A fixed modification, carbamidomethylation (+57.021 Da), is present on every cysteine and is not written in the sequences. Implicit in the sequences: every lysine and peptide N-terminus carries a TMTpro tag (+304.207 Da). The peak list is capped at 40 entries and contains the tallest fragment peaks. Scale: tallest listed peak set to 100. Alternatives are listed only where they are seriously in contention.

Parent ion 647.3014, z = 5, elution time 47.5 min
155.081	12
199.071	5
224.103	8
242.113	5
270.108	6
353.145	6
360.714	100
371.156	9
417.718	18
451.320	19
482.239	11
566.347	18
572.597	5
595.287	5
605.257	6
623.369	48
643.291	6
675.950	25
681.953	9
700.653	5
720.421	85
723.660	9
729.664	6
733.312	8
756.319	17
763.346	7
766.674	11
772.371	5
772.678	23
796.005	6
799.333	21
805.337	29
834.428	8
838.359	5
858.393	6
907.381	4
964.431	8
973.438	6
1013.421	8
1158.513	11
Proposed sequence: REEDEPEERS[+79.9663]GDETPGSEVPGDK
Confidence: 0.98
Molecular formula: C117[13C]14H209N32[15N]4O56P
Error: +0.1 ppm
Explained intensity: 74%
Protein match: Heterogeneous nuclear ribonucleoprotein U-like protein 2 (HNRNPUL2, Q1KMD3)
Protein's organism: Homo sapiens
Marked peaks: [(451.32, "y1"), (566.35, "y2"), (623.37, "y3"), (720.42, "y4"), (360.71, "y4++"), (834.43, "b4"), (417.72, "b4++"), (482.24, "b5++"), (595.29, "b7++"), (907.38, "b12++"), (605.26, "b12+++"), (681.95, "b14+++"), (733.31, "b16+++"), (805.34, "b18+++"), (838.36, "b19+++"), (772.37, "b10-H3PO4++"), (858.39, "b12-H3PO4++"), (973.44, "b14-H3PO4++"), (1013.42, "b14-H2O++"), (1158.51, "b18-H3PO4++"), (155.08, "internal PG"), (224.10, "internal PGS-H2O"), (242.11, "internal PGS"), (270.11, "internal PGD"), (371.16, "internal PGSE")]

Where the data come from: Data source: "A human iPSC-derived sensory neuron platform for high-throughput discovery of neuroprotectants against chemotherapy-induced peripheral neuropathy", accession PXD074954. This one is from Homo sapiens. The study builds a human iPSC-derived sensory neuron model of paclitaxel-induced axon degeneration and screens kinase inhibitors for neuroprotection, identifying STE20 kinases (MAP4K4, MINK1, TNIK) as targets. This dataset holds the 24 high-pH reversed-phase fractions of one TMTpro 18plex phosphoproteome multiplex, in which the compared conditions are mixed within each run. Sample conditions: run type: fraction series; extract: Fe-NTA phosphopeptide enrichment; fraction: 17. Enzyme: trypsin. The measurements used Orbitrap Ascend as the mass spectrometer and HCD for fragmentation.